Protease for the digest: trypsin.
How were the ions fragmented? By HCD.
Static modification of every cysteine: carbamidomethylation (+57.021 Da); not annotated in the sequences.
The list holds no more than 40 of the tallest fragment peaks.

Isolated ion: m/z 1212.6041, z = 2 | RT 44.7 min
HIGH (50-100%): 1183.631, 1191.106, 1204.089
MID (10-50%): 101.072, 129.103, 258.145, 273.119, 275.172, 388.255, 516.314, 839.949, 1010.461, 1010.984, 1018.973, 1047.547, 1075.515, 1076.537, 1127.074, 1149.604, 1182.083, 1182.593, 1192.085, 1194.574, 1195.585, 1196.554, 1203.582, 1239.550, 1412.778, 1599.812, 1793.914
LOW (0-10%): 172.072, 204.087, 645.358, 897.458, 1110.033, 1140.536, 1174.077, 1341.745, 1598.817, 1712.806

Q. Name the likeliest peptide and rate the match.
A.
#1 [Carbamyl]-QTMQVDEHARPQTTLEQLQK, very strong

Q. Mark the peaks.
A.
1204.089  precursor-NH3²⁺
1018.973  b17²⁺
1127.074  y19²⁺
839.949  y14²⁺
388.255  y3
516.314  y4
129.103  y1-H2O
1203.582  precursor-H2O²⁺
258.145  y2-NH3
273.119  b2
1239.550  b10
1010.461  b17-NH3²⁺
1793.914  y15
1076.537  y18²⁺
1075.515  b18²⁺
1412.778  y12
101.072  imm(Q)
275.172  y2
172.072  b1
1341.745  y11
897.458  y15²⁺
645.358  y5

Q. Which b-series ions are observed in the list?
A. b1, b2, b10, b17 and b18.

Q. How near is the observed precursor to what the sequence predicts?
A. The error is +3.0 ppm relative to the theoretical m/z of 1212.6004.

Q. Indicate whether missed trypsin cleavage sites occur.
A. Zero missed sites.

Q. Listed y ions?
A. y2, y3, y4, y5, y11, y12, y14, y15, y18 and y19.